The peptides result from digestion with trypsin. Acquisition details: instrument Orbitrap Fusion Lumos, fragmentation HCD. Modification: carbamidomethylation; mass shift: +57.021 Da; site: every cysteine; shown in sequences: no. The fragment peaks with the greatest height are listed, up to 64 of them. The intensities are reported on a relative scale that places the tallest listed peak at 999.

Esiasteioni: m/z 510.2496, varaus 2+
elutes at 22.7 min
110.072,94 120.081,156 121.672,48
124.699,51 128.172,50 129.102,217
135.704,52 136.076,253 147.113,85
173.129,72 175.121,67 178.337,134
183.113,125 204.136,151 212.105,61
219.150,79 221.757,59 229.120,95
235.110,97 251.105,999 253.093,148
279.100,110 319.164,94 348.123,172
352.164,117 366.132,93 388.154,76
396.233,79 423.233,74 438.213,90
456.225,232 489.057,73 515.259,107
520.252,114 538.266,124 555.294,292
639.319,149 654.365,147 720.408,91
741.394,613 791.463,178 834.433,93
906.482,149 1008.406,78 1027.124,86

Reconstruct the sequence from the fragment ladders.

Precursor at m/z 510.2496 and 2+, hence neutral mass 1018.485 Da.

y series | from C-terminus | start H2O + H+ (19.018):
y1 147.113: +128.095 = K
y2 204.136: +57.023 = G
y3 319.164: +115.028 = a mass that would fit D
y4 456.225: +137.061 = H
y5 555.294: +99.069 = V
y6 654.365: +99.071 = V
y7 741.394: +87.029 = S
Step from the last y ion to MH+: 278.10 = a gap (could be D + Y, or F + M, in either order)

The b series goes from the N-terminus, and its starting value is a proton (1.007):
b2 279.100: +278.093 = a gap (could be D + Y, or F + M, or M + M(+15.99), in either order)
b3 366.132: +87.032 = S

That gives <gap 278.093>SVVH<gap 115.028>GK; these steps do not settle the rest.

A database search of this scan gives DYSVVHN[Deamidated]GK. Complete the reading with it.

Gap 278.093 -> DY (278.090)
Gap 115.028 -> N[Deamidated] (115.027)
Its calculated mass is 1018.472 Da, and the precursor gives 1018.485.

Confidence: 0.99
Ion assignments: 147.113 y1, 204.136 y2, 319.164 y3, 456.225 y4, 555.294 y5, 654.365 y6, 741.394 y7, 279.100 b2, 366.132 b3, 129.102 y1-18, 438.213 y4-18, 538.266 y5-17, 348.123 b3-18, 251.105 a2, 352.164 int(VHN[Deamidated]), 110.072 Imm-H, 136.076 Imm-Y